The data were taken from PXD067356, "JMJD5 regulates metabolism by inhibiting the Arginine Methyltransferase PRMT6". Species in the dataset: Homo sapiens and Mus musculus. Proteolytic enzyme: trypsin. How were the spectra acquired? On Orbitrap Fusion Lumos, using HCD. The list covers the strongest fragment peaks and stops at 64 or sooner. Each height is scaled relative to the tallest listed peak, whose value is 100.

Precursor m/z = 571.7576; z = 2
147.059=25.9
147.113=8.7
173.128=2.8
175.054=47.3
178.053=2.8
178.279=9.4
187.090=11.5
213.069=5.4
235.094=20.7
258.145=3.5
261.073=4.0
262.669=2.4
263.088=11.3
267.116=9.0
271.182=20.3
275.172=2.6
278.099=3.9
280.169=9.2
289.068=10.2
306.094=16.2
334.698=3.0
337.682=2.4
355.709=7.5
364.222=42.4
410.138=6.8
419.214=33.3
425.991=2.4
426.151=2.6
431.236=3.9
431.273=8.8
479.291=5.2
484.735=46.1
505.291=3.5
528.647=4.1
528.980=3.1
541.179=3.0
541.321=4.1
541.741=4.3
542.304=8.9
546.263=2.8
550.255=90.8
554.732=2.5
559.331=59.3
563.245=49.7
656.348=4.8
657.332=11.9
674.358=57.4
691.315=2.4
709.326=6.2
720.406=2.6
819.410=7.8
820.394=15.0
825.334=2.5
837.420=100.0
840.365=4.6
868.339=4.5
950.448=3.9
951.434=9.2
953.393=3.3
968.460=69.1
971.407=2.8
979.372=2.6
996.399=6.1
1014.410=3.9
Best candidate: [Carbamyl]-MMYDQRQK - 0.90
Formula: C46H75N15O15S2
Precursor mass error: -0.2 ppm
Matched intensity: 66%
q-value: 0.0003
Observed mass: 1141.501 Da
Order not fixed by the main ion series: none
Assignments:
147.059 → a1
147.113 → y1
175.054 → b1
258.145 → y2-NH3
275.172 → y2
278.099 → a2
280.169 → y4^2+
306.094 → b2
337.682 → y5^2+
410.138 → int. MYD
419.214 → y6^2+
431.273 → y3
484.735 → y7^2+
541.321 → y4-H2O
542.304 → y4-NH3
559.331 → y4
563.245 → prec-NH3^2+
656.348 → y5-H2O
657.332 → y5-NH3
674.358 → y5
819.410 → y6-H2O
820.394 → y6-NH3
837.420 → y6
868.339 → b6
950.448 → y7-H2O
951.434 → y7-NH3
968.460 → y7
979.372 → b7-NH3
996.399 → b7